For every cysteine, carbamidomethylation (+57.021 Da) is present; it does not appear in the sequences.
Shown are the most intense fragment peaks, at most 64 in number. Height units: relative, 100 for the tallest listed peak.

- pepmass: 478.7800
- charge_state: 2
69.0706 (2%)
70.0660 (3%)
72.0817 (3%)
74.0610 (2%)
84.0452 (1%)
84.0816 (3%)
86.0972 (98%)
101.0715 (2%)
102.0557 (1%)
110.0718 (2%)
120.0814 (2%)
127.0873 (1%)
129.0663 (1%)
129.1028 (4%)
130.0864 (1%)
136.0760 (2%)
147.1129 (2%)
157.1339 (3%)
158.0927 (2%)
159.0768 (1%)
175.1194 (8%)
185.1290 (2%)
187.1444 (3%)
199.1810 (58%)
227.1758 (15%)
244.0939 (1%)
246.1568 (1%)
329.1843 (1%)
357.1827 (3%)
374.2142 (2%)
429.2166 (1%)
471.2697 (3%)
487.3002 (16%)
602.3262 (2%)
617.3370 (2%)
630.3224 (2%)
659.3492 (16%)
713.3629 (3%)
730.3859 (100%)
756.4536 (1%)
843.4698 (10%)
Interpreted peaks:
175.1194: y1
246.1568: y2
374.2142: y3
487.3002: y4
602.3262: y5
659.3492: y6
730.3859: y7
843.4698: y8
227.1758: b2
158.0927: y1-17
713.3629: y7-17
199.1810: a2
129.0663: internal AG
157.1339: internal IA-28
185.1290: internal IA
244.0939: internal AGD
84.0452: imm Q-17
86.0972: imm L/I
101.0715: imm Q
ID: IIAGDIQAR [confident]
Chemical formula: C41H73N13O13 | Calculated mass: 955.5451 Da | Precursor mass error: +0.4 ppm | Explained intensity: 88% | Bond coverage: 8 of 8 | Precursor neutral mass: 955.545 Da

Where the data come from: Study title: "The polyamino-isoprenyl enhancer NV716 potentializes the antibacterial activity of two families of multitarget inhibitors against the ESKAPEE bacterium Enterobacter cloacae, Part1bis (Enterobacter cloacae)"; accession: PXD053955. Sample origin: Enterobacter cloacae. Recorded for this sample: strain: ATCC 23355; material: cell lysate; extract: streptavidin enrichment of click-labelled proteins. Proteins were subjected to digestion with trypsin. The data come from Q Exactive Plus. Note that fragments of known charge are reported as if singly charged.